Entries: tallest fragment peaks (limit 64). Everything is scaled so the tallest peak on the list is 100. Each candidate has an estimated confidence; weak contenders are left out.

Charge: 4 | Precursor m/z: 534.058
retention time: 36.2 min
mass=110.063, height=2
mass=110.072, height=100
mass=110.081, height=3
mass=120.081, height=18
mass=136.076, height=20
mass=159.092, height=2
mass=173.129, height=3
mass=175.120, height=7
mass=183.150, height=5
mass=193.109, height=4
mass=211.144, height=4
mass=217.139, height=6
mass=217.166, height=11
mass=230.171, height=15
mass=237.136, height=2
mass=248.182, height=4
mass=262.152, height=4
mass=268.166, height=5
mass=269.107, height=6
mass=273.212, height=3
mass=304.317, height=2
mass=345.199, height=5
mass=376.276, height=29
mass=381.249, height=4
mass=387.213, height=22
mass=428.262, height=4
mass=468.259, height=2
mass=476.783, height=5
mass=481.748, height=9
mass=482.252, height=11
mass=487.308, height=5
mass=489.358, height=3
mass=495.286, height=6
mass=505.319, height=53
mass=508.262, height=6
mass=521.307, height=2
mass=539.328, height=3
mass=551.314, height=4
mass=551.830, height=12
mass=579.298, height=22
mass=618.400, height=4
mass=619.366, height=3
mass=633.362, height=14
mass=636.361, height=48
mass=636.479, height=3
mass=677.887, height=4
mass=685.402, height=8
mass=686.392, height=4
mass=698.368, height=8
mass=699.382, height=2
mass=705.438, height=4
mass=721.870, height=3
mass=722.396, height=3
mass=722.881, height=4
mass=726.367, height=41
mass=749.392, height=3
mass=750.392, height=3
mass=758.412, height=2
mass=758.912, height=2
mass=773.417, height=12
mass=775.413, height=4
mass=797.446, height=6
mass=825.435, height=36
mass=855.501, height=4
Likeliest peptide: (+229.16)-K(+229.16)ESGELYYSIEK(+229.16)
Certainty: very strong, 99%
PTMs: a TMT 6/10/11-plex tag on the N-terminus, a TMT 6/10/11-plex tag on K1 and a TMT 6/10/11-plex tag on K12; Theoretical neutral mass: 2132.1974 Da; Bond coverage: 7 of 11; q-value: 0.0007; Neutral mass: 2132.203 Da
Identified fragments:
mass=110.063, height=2 [n/a]
mass=110.072, height=100 [n/a]
mass=110.081, height=3 [n/a]
mass=120.081, height=18 [n/a]
mass=136.076, height=20 [imm Y]
mass=159.092, height=2 [n/a]
mass=173.129, height=3 [n/a]
mass=175.120, height=7 [n/a]
mass=183.150, height=5 [n/a]
mass=193.109, height=4 [n/a]
mass=211.144, height=4 [n/a]
mass=217.139, height=6 [n/a]
mass=217.166, height=11 [n/a]
mass=230.171, height=15 [intact tag]
mass=237.136, height=2 [n/a]
mass=248.182, height=4 [n/a]
mass=262.152, height=4 [n/a]
mass=268.166, height=5 [n/a]
mass=269.107, height=6 [n/a]
mass=273.212, height=3 [n/a]
mass=304.317, height=2 [n/a]
mass=345.199, height=5 [n/a]
mass=376.276, height=29 [y1]
mass=381.249, height=4 [n/a]
mass=387.213, height=22 [n/a]
mass=428.262, height=4 [n/a]
mass=468.259, height=2 [n/a]
mass=476.783, height=5 [n/a]
mass=481.748, height=9 [n/a]
mass=482.252, height=11 [n/a]
mass=487.308, height=5 [y2-H2O]
mass=489.358, height=3 [n/a]
mass=495.286, height=6 [b5++]
mass=505.319, height=53 [y2]
mass=508.262, height=6 [n/a]
mass=521.307, height=2 [n/a]
mass=539.328, height=3 [n/a]
mass=551.314, height=4 [n/a]
mass=551.830, height=12 [b6++]
mass=579.298, height=22 [n/a]
mass=618.400, height=4 [y3]
mass=619.366, height=3 [n/a]
mass=633.362, height=14 [b7++]
mass=636.361, height=48 [n/a]
mass=636.479, height=3 [n/a]
mass=677.887, height=4 [n/a]
mass=685.402, height=8 [n/a]
mass=686.392, height=4 [n/a]
mass=698.368, height=8 [n/a]
mass=699.382, height=2 [n/a]
mass=705.438, height=4 [y4]
mass=721.870, height=3 [n/a]
mass=722.396, height=3 [n/a]
mass=722.881, height=4 [n/a]
mass=726.367, height=41 [n/a]
mass=749.392, height=3 [b9-H2O++]
mass=750.392, height=3 [n/a]
mass=758.412, height=2 [b9++]
mass=758.912, height=2 [b9++ isotope]
mass=773.417, height=12 [n/a]
mass=775.413, height=4 [n/a]
mass=797.446, height=6 [n/a]
mass=825.435, height=36 [n/a]
mass=855.501, height=4 [n/a]
Probable co-eluting peptide: (+229.16)-DYAFVHMEK(+229.16) (3+), giving b2 508.262, b3 579.298, y3 636.361, b4 726.367, y4 773.417, b5 825.435

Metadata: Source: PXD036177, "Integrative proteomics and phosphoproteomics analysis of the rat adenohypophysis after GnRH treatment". The sample was obtained from Rattus norvegicus. The sample: material: adenohypophysis; multiplexed conditions: negative control and GnRH (gonadorelin) treated. Peptides were generated by digestion with trypsin. Spectra from Q Exactive HF, fragmentation method HCD.